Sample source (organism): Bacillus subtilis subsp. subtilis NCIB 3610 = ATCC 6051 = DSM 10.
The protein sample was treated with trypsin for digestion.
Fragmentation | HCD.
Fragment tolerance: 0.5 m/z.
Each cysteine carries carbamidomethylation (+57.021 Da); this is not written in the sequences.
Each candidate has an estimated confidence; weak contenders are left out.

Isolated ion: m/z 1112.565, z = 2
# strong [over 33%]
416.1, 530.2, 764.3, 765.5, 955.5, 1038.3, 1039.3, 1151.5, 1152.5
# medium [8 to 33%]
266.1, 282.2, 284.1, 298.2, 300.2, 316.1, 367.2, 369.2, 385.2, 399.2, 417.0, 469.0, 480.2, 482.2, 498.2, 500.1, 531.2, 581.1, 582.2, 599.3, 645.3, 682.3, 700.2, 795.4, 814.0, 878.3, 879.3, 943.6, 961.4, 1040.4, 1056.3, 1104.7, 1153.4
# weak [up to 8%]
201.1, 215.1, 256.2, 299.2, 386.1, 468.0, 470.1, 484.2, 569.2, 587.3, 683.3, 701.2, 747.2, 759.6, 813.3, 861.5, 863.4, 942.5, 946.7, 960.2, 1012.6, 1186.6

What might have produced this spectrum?
LSDPSVTLFILCNPHNPSGR (confidence 99%)

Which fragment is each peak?
- 416.1: y4
- 530.2: y5
- 764.3: y7
- 878.3: y8
- 1038.3: y9
- 1151.5: y10
- 863.4: y15++
- 955.5: y17++
- 1012.6: y18++
- 201.1: b2
- 316.1: b3
- 500.1: b5
- 599.3: b6
- 700.2: b7
- 813.3: b8
- 1186.6: b11
- 215.1: y2-NH3
- 747.2: y7-NH3
- 298.2: b3-H2O
- 482.2: b5-H2O
- 682.3: b7-H2O
- 795.4: b8-H2O
- 942.5: b9-H2O
- 385.2: a4
- 417.0: y4 isotope
- 531.2: y5 isotope
- 683.3: b7-H2O isotope
- 701.2: b7 isotope
- 765.5: y7 isotope
- 1152.5: y10 isotope

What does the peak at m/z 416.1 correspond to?
The ion observed at m/z 416.1 is y4. It represents the last 4 residues (PSGR), charge 1+.